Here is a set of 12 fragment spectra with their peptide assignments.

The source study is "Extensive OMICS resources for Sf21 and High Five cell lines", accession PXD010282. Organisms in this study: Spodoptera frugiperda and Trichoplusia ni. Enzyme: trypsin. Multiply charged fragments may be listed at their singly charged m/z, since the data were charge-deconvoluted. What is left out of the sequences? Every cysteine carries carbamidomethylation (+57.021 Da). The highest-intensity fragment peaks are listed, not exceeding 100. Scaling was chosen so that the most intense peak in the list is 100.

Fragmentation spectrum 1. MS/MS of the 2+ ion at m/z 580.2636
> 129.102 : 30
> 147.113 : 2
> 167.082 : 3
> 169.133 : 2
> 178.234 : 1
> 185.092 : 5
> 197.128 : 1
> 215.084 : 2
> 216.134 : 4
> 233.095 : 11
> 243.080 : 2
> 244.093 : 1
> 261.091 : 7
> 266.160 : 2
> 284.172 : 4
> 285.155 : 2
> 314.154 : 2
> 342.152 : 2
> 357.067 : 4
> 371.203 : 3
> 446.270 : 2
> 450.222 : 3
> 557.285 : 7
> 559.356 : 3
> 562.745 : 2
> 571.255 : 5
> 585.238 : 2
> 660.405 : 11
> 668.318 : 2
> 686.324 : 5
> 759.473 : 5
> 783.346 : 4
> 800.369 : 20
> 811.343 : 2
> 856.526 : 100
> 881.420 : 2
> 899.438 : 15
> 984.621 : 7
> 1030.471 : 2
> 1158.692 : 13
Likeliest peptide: EMVNEWSHK
Assignment confidence: 99%
Explained peaks: y(1)-H2O 129.102 | y(1) 147.113 | a(2) 233.095 | b(2)-H2O 243.080 | b(2) 261.091 | y(2)-H2O 266.160 | y(2) 284.172 | b(3)-H2O 342.152 | y(3) 371.203 | y(7)++ 450.222 | y(4) 557.285 | precursor-H2O++ 571.255 | b(5)-H2O 585.238 | y(5)-H2O 668.318 | y(5) 686.324 | y(6)-NH3 783.346 | y(6) 800.369 | y(7)-H2O 881.420 | y(7) 899.438 | y(8) 1030.471

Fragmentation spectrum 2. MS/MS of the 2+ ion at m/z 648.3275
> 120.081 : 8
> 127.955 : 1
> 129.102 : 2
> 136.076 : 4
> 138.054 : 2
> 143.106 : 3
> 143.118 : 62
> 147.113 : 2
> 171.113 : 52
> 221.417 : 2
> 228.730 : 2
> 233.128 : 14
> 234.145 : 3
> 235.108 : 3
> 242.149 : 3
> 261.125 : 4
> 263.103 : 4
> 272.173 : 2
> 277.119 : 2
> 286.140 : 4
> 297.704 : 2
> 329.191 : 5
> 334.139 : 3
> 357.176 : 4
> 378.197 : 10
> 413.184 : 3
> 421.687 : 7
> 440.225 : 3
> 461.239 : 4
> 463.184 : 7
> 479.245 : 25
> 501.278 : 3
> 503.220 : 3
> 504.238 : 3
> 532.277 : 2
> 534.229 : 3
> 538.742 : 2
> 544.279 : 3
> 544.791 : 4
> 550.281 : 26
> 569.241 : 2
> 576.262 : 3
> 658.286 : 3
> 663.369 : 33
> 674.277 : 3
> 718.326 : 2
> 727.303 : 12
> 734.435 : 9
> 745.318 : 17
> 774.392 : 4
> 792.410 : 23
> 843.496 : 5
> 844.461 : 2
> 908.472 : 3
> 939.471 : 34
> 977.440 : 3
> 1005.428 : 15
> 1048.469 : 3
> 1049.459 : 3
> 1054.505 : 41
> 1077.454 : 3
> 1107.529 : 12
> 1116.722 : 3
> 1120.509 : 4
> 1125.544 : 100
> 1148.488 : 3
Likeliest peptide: AVADFELATGSSK
Assignment confidence: 99%
Explained peaks: imm. F 120.081 | y(1)-H2O 129.102 | a(2) 143.118 | y(1) 147.113 | b(2) 171.113 | y(2) 234.145 | int(DF-CO) 235.108 | b(3) 242.149 | int(DF) 263.103 | int(FE) 277.119 | int(VAD) 286.140 | int(ADF) 334.139 | b(4) 357.176 | y(4) 378.197 | y(5)-H2O 461.239 | int(ADFE) 463.184 | y(5) 479.245 | b(5) 504.238 | y(6)-H2O 532.277 | y(6) 550.281 | y(7) 663.369 | y(8)-H2O 774.392 | y(8) 792.410 | y(9) 939.471 | y(10) 1054.505 | y(11)-H2O 1107.529 | y(11) 1125.544

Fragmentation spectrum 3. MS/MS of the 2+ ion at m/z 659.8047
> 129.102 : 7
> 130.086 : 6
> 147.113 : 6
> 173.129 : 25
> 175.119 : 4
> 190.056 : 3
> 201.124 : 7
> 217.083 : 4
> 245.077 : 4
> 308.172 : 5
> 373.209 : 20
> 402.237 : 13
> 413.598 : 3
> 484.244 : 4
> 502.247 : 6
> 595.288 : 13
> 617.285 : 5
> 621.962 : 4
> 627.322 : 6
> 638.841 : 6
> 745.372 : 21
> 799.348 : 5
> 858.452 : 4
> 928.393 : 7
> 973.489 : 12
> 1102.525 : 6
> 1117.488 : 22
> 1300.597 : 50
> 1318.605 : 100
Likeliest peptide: ESEDIKDEPEK
Assignment confidence: 99%
Explained peaks: y(1)-H2O 129.102 | y(1)-NH3 130.086 | y(1) 147.113 | b(2) 217.083 | y(3) 373.209 | y(4)-H2O 484.244 | y(4) 502.247 | y(10)++ 595.288 | y(5) 617.285 | y(6) 745.372 | b(7)-H2O 799.348 | y(7) 858.452 | b(8)-H2O 928.393 | y(8) 973.489 | y(9) 1102.525 | precursor 1318.605

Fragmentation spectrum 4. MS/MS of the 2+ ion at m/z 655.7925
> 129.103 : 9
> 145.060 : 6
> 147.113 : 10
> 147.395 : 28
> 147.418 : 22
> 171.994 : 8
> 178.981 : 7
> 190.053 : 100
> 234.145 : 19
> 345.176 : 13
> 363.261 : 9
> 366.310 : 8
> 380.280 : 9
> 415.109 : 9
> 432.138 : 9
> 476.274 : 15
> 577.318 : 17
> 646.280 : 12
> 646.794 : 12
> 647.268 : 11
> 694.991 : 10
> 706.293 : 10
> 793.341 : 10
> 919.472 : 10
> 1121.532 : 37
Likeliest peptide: [Acetyl]-M[Oxidation]DSNDLTLESK
Assignment confidence: 99%
Explained peaks: y(1)-H2O 129.103 | y(1) 147.113 | b(1) 190.053 | y(2) 234.145 | y(3)-H2O 345.176 | int(DSND) 432.138 | y(4) 476.274 | y(5) 577.318 | y(8) 919.472 | y(10) 1121.532

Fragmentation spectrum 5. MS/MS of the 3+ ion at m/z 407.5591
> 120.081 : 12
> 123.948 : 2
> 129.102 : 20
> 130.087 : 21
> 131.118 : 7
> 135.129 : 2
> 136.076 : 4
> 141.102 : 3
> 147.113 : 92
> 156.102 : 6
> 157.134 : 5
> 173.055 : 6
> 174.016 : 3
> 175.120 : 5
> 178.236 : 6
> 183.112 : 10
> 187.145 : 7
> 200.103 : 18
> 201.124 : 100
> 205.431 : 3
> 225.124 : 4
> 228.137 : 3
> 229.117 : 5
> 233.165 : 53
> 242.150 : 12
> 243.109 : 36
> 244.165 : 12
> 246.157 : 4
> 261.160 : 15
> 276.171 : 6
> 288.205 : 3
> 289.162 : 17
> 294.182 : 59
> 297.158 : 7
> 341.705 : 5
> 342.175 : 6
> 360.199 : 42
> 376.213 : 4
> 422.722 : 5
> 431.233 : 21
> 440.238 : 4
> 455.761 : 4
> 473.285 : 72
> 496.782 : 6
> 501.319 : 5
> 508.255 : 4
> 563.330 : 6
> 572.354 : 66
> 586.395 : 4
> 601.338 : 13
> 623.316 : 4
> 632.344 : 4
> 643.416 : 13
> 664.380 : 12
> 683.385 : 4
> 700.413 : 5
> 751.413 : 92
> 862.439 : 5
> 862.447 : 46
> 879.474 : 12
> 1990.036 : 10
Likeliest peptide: DIIQSTYRPK
Assignment confidence: 98%
Explained peaks: y(1)-H2O 129.102 | y(1)-NH3 130.087 | imm. Y 136.076 | y(1) 147.113 | a(2) 201.124 | b(2) 229.117 | y(2) 244.165 | y(6)++ 376.213 | y(7)-H2O++ 431.233 | y(7)++ 440.238 | y(8)++ 496.782 | int(STYR) 508.255 | y(4) 563.330 | y(5) 664.380 | y(6) 751.413 | y(7)-NH3 862.439 | y(7) 879.474

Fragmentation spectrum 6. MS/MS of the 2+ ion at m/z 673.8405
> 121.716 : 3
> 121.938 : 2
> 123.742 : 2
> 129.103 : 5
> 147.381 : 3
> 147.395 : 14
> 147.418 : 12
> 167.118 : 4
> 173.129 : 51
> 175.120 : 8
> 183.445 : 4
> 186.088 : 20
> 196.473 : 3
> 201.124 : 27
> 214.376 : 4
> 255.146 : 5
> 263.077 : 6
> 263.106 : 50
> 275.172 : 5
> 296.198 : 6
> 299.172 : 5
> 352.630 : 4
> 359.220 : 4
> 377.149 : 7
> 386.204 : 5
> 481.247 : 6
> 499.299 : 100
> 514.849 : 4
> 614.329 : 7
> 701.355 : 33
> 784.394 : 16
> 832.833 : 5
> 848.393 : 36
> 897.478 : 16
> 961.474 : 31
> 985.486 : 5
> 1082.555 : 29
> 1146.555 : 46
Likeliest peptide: TVGQLM[Oxidation]SDPVQR
Assignment confidence: 99%
Explained peaks: a(2) 173.129 | y(1) 175.120 | int(GQ) 186.088 | b(2) 201.124 | int(GQL) 299.172 | b(4) 386.204 | y(8)++ 481.247 | y(4) 499.299 | y(5) 614.329 | y(6) 701.355 | y(7)-CH4SO 784.394 | b(8) 848.393 | y(8)-CH4SO 897.478 | y(8) 961.474 | y(10)-CH4SO 1082.555 | y(10) 1146.555

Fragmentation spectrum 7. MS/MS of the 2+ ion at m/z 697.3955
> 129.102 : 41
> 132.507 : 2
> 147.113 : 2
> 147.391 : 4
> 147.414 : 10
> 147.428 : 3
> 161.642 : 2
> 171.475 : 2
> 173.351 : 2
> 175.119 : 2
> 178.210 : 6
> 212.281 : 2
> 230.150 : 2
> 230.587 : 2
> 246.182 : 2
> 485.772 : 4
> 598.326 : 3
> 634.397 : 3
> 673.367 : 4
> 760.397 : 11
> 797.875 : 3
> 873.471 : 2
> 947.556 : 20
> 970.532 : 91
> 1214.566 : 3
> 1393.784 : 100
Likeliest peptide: [Gln->pyro-Glu]-QAIKPLSGSAPSVR
Assignment confidence: 90%
Explained peaks: y(1) 175.119 | y(10)++ 485.772 | y(6)-H2O 598.326 | b(6) 634.397 | y(7) 673.367 | y(8) 760.397 | y(9) 873.471 | y(10) 970.532 | precursor 1393.784

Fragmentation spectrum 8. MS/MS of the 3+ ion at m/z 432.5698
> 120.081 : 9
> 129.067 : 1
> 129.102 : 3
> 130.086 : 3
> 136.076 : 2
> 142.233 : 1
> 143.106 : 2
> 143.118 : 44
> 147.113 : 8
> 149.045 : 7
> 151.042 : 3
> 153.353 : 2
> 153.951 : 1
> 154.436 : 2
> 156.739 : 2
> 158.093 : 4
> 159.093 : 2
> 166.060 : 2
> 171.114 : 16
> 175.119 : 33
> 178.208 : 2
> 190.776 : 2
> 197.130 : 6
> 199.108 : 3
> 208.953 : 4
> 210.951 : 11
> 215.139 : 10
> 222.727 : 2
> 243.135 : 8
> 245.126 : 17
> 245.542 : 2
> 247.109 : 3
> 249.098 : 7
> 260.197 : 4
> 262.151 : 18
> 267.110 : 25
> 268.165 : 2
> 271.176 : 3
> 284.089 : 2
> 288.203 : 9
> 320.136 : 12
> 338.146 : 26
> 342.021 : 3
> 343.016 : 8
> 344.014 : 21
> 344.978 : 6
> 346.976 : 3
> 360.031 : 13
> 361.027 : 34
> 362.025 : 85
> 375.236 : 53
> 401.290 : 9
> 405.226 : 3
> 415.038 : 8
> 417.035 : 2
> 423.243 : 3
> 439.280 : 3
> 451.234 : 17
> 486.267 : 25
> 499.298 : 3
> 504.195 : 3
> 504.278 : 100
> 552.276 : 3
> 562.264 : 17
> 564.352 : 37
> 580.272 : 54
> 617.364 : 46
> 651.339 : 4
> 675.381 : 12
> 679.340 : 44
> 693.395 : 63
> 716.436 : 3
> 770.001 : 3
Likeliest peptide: EHALEVLELSR
Assignment confidence: 99%
Explained peaks: y(1)-NH3 158.093 | y(1) 175.119 | int(LE-CO) 215.139 | int(LE) 243.135 | y(2)-NH3 245.126 | b(2)-H2O 249.098 | y(2) 262.151 | b(2) 267.110 | b(3)-H2O 320.136 | b(3) 338.146 | y(3) 375.236 | y(7)++ 423.243 | b(4) 451.234 | y(4)-H2O 486.267 | y(4) 504.278 | a(5) 552.276 | b(5)-H2O 562.264 | b(5) 580.272 | y(5) 617.364 | b(6) 679.340 | y(6) 716.436

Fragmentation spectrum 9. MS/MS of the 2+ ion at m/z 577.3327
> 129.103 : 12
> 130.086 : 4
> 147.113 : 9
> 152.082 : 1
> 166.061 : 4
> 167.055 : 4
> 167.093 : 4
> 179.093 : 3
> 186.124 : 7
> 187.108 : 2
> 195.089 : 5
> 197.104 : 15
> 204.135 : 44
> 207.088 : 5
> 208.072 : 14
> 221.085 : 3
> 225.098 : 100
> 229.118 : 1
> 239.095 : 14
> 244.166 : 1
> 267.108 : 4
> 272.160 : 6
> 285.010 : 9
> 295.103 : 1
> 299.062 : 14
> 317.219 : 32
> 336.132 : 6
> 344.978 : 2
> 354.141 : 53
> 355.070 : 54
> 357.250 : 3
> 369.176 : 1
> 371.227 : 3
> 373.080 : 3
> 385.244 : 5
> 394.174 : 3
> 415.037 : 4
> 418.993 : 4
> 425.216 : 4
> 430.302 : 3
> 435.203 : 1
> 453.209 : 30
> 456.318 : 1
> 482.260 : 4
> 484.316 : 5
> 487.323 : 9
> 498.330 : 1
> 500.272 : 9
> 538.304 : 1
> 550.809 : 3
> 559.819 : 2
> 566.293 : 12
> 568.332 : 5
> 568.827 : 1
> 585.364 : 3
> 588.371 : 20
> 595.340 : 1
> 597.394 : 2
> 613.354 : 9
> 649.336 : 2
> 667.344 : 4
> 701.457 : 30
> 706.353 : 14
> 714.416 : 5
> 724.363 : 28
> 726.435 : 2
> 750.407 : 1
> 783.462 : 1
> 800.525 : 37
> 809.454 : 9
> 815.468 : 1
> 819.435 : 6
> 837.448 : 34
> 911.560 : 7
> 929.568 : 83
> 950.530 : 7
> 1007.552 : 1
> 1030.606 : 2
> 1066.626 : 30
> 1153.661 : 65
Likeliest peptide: SHEVITGIIGK
Assignment confidence: 99%
Explained peaks: y(1)-H2O 129.103 | y(1)-NH3 130.086 | y(1) 147.113 | y(2)-H2O 186.124 | y(2)-NH3 187.108 | a(2) 197.104 | y(2) 204.135 | b(2)-H2O 207.088 | b(2) 225.098 | int(EV) 229.118 | y(5)++ 244.166 | int(HE) 267.108 | int(ITG) 272.160 | y(3) 317.219 | b(3)-H2O 336.132 | b(3) 354.141 | int(VITG) 371.227 | int(ITGI) 385.244 | a(4) 425.216 | y(4) 430.302 | b(4)-H2O 435.203 | b(4) 453.209 | y(5) 487.323 | b(5) 566.293 | precursor-H2O++ 568.332 | y(6) 588.371 | b(6)-H2O 649.336 | b(6) 667.344 | y(7) 701.457 | b(7)-H2O 706.353 | b(7) 724.363 | y(8) 800.525 | a(8) 809.454 | b(8)-H2O 819.435 | b(8) 837.448 | y(9)-H2O 911.560 | y(9) 929.568 | b(9) 950.530 | b(10) 1007.552 | y(10) 1066.626 | precursor 1153.661

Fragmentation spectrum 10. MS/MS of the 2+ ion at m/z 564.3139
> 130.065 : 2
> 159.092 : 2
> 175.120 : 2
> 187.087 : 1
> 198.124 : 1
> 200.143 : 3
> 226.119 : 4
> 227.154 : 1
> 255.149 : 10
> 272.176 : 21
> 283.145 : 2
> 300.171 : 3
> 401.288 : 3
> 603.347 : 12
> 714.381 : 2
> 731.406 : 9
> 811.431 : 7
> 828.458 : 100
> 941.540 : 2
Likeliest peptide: WLPQSDLLR
Assignment confidence: 95%
Explained peaks: imm. W 159.092 | y(1) 175.120 | int(PQ-CO) 198.124 | int(PQ) 226.119 | a(2) 272.176 | b(2) 300.171 | y(3) 401.288 | y(5) 603.347 | y(6)-NH3 714.381 | y(6) 731.406 | y(7)-NH3 811.431 | y(7) 828.458 | y(8) 941.540

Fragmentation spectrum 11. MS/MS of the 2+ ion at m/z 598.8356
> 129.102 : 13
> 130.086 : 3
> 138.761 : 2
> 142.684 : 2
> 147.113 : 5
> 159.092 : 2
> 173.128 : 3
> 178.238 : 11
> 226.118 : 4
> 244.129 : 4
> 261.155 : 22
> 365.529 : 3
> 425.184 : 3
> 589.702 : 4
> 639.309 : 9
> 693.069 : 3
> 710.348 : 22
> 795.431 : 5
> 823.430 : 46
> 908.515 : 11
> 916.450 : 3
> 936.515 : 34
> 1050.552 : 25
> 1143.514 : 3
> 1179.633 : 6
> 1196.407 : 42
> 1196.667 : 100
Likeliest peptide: [Gln->pyro-Glu]-QRELEALLNK
Assignment confidence: 99%
Explained peaks: y(1)-H2O 129.102 | y(1)-NH3 130.086 | y(1) 147.113 | y(2)-NH3 244.129 | y(2) 261.155 | b(5) 639.309 | b(6) 710.348 | a(7) 795.431 | b(7) 823.430 | a(8) 908.515 | b(8) 936.515 | b(9) 1050.552 | precursor 1196.667

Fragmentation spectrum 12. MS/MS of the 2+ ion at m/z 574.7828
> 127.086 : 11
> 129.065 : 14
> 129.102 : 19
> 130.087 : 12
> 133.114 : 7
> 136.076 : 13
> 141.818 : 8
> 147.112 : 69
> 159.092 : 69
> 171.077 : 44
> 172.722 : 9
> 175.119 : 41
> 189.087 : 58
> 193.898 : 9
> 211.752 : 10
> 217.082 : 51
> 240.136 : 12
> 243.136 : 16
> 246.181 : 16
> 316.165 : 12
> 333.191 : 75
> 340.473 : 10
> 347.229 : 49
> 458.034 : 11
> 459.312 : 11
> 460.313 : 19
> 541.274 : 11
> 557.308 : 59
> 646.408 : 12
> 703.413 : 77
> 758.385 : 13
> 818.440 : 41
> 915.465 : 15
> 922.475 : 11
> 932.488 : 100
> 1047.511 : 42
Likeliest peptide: TDNDGWLTVK
Assignment confidence: 99%
Explained peaks: y(1)-H2O 129.102 | y(1)-NH3 130.087 | y(1) 147.112 | imm. W 159.092 | a(2) 189.087 | b(2) 217.082 | y(2) 246.181 | y(3) 347.229 | y(4) 460.313 | y(6) 703.413 | y(7) 818.440 | y(8)-NH3 915.465 | y(8) 932.488 | y(9) 1047.511